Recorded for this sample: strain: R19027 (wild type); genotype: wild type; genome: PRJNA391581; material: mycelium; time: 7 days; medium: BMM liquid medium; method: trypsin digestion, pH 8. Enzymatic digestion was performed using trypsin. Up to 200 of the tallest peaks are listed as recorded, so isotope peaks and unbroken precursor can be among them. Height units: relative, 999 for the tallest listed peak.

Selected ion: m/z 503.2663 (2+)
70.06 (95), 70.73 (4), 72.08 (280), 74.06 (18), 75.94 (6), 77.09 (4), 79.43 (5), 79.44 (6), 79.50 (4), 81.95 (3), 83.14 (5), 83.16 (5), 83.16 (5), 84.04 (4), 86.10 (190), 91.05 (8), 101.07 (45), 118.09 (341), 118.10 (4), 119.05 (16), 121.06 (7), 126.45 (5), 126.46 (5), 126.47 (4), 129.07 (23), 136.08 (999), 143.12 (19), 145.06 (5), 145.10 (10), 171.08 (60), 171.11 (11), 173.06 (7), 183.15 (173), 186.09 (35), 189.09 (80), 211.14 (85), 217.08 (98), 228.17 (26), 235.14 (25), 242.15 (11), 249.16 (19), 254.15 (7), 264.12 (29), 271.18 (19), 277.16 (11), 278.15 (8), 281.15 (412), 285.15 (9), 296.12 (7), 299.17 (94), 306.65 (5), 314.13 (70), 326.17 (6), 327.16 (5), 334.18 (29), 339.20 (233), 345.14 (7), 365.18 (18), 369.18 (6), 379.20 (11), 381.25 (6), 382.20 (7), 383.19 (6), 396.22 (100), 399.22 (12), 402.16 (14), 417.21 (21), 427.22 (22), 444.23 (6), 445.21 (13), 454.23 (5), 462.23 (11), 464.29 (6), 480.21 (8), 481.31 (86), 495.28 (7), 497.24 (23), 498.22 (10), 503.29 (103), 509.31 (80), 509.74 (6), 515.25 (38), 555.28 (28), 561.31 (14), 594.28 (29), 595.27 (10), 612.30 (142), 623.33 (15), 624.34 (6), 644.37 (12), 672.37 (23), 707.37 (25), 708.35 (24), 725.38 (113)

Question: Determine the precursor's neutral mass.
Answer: 1004.518 Da = 2 × (m/z − 1.00728).

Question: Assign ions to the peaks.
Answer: 118.09 [y1 +V]; 281.15 [y2 +Y]; 217.08 [b2 +TD]; 314.13 [b3 +P]; 427.22 [b4 +I]; 555.28 [b5 +Q]; 612.30 [b6 +G]; 725.38 [b7 +L]; 296.12 [b3-H2O]; 594.28 [b6-H2O]; 595.27 [b6-NH3]; 707.37 [b7-H2O]; 708.35 [b7-NH3]; 74.06 [a1]; 189.09 [a2]; 399.22 [a4]; 143.12 [internal-GL-CO]; 171.11 [internal-GL]; 183.15 [internal-PI-CO]; 186.09 [internal-QG]; 211.14 [internal-PI]; 242.15 [internal-IQ]; 249.16 [internal-LY-CO]; 277.16 [internal-LY]; 299.17 [internal-IQG]; 326.17 [internal-DPI]; 334.18 [internal-GLY]; 339.20 [internal-PIQ]; 396.22 [internal-PIQG]; 454.23 [internal-DPIQ]; 462.23 [internal-QGLY]; 509.31 [internal-PIQGL]; 672.37 [internal-PIQGLY]; 70.06 [P immonium]; 72.08 [V immonium]; 84.04 [Q-NH3 immonium]; 86.10 [L/I immonium]; 101.07 [Q immonium]; 136.08 [Y immonium]

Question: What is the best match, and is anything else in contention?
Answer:
#1 TDPIQGLYV, probability 99%